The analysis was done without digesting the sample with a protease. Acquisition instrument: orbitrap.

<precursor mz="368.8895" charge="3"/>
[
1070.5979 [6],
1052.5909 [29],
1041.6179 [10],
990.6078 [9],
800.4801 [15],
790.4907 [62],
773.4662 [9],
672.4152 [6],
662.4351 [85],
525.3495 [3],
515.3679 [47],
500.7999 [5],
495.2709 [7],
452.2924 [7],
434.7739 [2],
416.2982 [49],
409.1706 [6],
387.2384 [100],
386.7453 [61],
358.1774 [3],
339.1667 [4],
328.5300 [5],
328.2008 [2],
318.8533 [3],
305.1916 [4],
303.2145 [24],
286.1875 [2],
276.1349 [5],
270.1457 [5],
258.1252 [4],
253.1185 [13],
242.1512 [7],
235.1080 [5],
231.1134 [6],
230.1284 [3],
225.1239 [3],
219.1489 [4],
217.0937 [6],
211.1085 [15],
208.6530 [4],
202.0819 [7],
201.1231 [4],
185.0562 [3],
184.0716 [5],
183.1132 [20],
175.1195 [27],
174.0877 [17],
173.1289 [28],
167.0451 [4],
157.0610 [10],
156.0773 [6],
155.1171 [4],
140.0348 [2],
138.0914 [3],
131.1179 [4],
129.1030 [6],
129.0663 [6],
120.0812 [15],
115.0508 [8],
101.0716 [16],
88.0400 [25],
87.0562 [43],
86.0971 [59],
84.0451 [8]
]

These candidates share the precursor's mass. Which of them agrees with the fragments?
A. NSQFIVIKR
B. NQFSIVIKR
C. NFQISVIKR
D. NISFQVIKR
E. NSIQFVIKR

NSIQFVIKR, choice E.

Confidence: 0.99
What each peak is:
mz,ion
387.24,y(6)-NH3(2+)
662.44,y(5)
790.49,y(6)
86.10,immonium L/I
416.30,y(3)
515.37,y(4)
87.06,a(1)
173.13,int(SI-CO)
175.12,y(1)
303.21,y(2)
183.11,int(SI-H2O)
174.09,a(2)
101.07,immonium Q
120.08,immonium F
990.61,y(8)
773.47,y(6)-NH3
84.05,immonium Q-NH3
202.08,b(2)
452.29,y(7)(2+)
242.15,int(IQ)
276.13,int(QF)
184.07,b(2)-H2O
201.12,int(SI)
208.65,y(3)(2+)
185.06,b(2)-NH3
286.19,y(2)-NH3